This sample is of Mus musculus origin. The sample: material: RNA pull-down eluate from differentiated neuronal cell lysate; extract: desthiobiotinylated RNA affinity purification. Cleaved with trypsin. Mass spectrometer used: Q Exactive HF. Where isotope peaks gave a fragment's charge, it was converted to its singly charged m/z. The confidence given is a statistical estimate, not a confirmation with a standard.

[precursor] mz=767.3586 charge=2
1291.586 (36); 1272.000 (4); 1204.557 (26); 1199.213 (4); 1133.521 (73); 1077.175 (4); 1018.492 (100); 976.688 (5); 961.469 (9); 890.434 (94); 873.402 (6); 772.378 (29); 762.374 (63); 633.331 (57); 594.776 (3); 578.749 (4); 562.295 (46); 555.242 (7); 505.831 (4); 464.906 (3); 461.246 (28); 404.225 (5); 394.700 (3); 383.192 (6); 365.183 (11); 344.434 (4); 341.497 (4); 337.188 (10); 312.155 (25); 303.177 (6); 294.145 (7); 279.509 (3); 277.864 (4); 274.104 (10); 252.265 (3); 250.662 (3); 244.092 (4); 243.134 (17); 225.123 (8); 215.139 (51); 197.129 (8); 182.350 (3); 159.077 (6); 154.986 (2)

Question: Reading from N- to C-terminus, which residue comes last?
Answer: The residue is arginine (R).

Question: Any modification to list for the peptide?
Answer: Modifications to report: none.

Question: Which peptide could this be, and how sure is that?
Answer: ELSADGAQEATGTQR
ID confidence: 99%

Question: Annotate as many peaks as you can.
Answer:
159.077 → internal SA
215.139 → a2
225.123 → b2-H2O
243.134 → b2
244.092 → internal ADG
274.104 → internal SAD
303.177 → y2
312.155 → b3-H2O
383.192 → b4-H2O
404.225 → y3
461.246 → y4
555.242 → b6-H2O
562.295 → y5
633.331 → y6
762.374 → y7
873.402 → y8-NH3
890.434 → y8
961.469 → y9
1018.492 → y10
1133.521 → y11
1204.557 → y12
1291.586 → y13